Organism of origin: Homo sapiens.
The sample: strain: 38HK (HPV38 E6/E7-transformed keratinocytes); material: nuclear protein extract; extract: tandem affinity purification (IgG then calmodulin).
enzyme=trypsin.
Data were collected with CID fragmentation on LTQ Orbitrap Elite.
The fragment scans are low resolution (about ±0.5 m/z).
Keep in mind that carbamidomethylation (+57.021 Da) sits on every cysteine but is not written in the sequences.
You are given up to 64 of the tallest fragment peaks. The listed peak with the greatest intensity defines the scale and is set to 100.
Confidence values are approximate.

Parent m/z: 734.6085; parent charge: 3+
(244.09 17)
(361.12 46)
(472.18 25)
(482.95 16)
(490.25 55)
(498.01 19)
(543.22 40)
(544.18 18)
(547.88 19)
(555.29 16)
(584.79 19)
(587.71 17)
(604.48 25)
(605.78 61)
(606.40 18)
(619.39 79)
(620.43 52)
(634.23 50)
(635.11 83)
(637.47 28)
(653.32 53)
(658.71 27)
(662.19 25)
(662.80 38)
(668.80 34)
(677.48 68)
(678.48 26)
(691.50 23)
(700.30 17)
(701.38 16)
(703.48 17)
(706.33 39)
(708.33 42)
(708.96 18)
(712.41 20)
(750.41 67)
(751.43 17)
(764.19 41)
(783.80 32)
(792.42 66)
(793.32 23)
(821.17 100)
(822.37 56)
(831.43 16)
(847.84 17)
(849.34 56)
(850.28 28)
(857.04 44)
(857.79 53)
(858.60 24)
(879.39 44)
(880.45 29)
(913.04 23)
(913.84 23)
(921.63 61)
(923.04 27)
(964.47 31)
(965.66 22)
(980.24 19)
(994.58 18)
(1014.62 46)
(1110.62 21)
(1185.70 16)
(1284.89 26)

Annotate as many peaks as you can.
* 244.09 = b2
* 361.12 = y3
* 472.18 = y4-H2O
* 482.95 = y8^2+
* 490.25 = y4
* 498.01 = b8^2+
* 555.29 = b9^2+
* 619.39 = y5
* 662.19 = y11^2+
* 677.48 = b11^2+
* 750.41 = b6
* 751.43 = b6 iso1
* 792.42 = b13^2+
* 847.84 = b14-H2O^2+
* 849.34 = y7
* 850.28 = y7 iso1
* 857.04 = b14^2+
* 879.39 = b7
* 880.45 = b7 iso1
* 921.63 = b15^2+
* 964.47 = y8
* 965.66 = y8 iso1
* 980.24 = y16^2+
* 1014.62 = b17^2+

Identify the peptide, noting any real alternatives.
DKYDDLEDDEDDDEEGER
Confidence: almost certain

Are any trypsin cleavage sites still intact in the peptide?
The missed-cleavage count is 1, with no cut after K2.

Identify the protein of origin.
Iroquois-class homeodomain protein IRX-2 (IRX2, Q9BZI1), residues 258 to 275.